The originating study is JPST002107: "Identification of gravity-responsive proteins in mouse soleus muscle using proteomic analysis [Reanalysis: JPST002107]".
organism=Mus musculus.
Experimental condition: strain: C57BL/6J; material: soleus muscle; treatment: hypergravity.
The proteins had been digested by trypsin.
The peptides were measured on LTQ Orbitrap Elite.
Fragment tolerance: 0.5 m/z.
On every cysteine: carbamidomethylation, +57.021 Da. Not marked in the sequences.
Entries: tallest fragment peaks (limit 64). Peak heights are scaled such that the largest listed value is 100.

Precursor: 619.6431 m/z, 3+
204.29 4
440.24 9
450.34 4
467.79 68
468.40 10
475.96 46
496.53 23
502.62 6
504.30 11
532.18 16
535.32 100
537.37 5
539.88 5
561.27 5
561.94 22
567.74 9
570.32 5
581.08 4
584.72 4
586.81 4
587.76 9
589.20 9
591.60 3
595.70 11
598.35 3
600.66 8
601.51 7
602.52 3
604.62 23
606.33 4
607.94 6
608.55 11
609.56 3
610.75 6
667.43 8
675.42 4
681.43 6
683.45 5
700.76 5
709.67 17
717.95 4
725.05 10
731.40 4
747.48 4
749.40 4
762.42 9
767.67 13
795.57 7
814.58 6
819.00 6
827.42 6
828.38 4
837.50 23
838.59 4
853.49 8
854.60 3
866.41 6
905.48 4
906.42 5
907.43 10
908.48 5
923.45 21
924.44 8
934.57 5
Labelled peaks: y2 = 204.29 | b5 = 440.24 | y10²⁺ = 467.79 | y11²⁺ = 496.53 | y12²⁺ = 532.18 | b6 = 537.37 | b13²⁺ = 567.74 | y6 = 570.32 | y13²⁺ = 589.20 | b14²⁺ = 595.70 | b7-H2O = 606.33 | y7 = 667.43 | b8 = 681.43 | y16²⁺ = 709.67 | b9 = 795.57 | y9 = 837.50 | y9 isotope = 838.59 | b10 = 866.41 | b11 = 923.45 | b11 isotope = 924.44 | y10 = 934.57
Candidates:
- VGP[+15.9949]P[+15.9949]GPSGNAGPP[+15.9949]GPP[+15.9949]GPVGK - low
- VGPP[+15.9949]GP[+15.9949]SGNAGPP[+15.9949]GPP[+15.9949]GPVGK - very low
Precursor neutral mass: 1855.907 Da